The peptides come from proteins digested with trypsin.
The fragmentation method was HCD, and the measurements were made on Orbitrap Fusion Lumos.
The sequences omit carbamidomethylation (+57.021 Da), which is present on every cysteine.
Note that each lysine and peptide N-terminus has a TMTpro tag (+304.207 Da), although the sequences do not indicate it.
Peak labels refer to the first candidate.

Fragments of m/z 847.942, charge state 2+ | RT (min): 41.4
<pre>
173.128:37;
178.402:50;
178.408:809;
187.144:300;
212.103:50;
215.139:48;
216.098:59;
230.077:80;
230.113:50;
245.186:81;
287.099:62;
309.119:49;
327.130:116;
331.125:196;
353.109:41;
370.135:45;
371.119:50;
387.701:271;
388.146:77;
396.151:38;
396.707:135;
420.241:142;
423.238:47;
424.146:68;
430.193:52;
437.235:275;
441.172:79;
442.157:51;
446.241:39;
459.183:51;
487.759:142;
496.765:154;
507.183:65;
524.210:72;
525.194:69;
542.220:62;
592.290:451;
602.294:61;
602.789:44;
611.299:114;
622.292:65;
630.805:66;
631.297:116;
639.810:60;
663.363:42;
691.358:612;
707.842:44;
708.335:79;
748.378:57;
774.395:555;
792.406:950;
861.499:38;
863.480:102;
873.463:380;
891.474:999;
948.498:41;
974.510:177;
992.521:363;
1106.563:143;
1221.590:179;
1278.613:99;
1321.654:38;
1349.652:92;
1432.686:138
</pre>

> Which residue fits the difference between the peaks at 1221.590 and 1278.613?
The gap amounts to 57.023; the matching residue is glycine (G) at residue mass 57.021.

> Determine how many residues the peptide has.
It contains 14 residues.

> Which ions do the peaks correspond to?
y2+ = 245.186, b1+ = 420.241, b3+ = 592.290, b4+ = 691.358, b5+ = 792.406, b6+ = 891.474, b7+ = 992.521, b8+ = 1106.563, b9+ = 1221.590, b10+ = 1278.613, b11+ = 1349.652, b5-H2O+ = 774.395, b6-H2O+ = 873.463, b7-H2O+ = 974.510, b12-H2O+ = 1432.686, a4+ = 663.363, a6+ = 863.480, a11+ = 1321.654, TI-CO internal = 187.144, GAT-H2O internal = 212.103, TI internal = 215.139, TN internal = 216.098, ND internal = 230.077, GAT internal = 230.113, NDG internal = 287.099, TND internal = 331.125, TNDG internal = 388.146, VTND internal = 430.193

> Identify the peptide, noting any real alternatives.
DGDVTVTNDGATIL
Confidence: very strong, 99%
Alternative assignments: none